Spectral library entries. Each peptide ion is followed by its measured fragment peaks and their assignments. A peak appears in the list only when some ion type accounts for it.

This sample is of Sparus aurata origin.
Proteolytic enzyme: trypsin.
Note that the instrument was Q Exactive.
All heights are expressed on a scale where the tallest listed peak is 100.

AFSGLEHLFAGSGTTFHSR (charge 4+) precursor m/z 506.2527
175.118	34	y1
191.117	100	a2
200.108	10	y3++
219.112	24	b2
251.149	12	int. HL
262.150	17	y2
267.107	7	int. EH
273.641	10	y4++
324.165	9	y5++
374.689	6	y6++
399.208	36	y3
475.226	6	y9++
510.746	6	y10++
546.275	38	y4
584.280	6	y11++
647.323	41	y5
748.371	13	y6
805.392	18	y7
855.432	9	b8
892.419	9	y8
949.445	17	y9
1020.480	13	y10
1167.543	11	y11
P(correct): 99%

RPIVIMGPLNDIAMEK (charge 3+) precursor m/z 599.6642
129.102	76	y1-H2O
130.086	41	y1-NH3
147.112	73	y1
175.118	39	b3-H2O++
258.144	19	y2-H2O
466.311	42	b4
478.231	25	y4
515.762	18	y9++
551.400	24	a5
579.394	73	b5
591.317	15	y5
682.440	15	a6
706.341	16	y6
710.435	23	b6
739.461	15	a7
767.455	100	b7
820.382	49	y7
1087.540	16	y10
P(correct): 99%

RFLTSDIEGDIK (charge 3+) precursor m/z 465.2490
102.055	20	immonium E
112.087	5	immonium R-NH3
120.080	27	immonium F
129.102	33	y1-H2O
130.086	20	y1-NH3
147.112	45	y1
187.143	12	int. LT-CO
201.122	22	int. DI-CO
203.065	6	int. SD
215.138	11	int. LT
229.117	4	int. DI
242.185	5	y2-H2O
243.133	8	int. IE
260.196	51	y2
284.086	11	int. EGD-H2O
302.097	16	int. EGD
304.175	16	b2
389.264	12	a3
415.180	7	int. DIEG
417.259	30	b3
432.243	29	y4
500.297	16	b4-H2O
518.306	13	b4
543.274	14	y5-H2O
561.285	49	y5
587.327	9	b5-H2O
605.338	10	b5
674.369	13	y6
702.353	5	b6-H2O
703.342	5	b6-NH3
720.364	100	b6
789.396	7	y7
833.448	5	b7
P(correct): 99%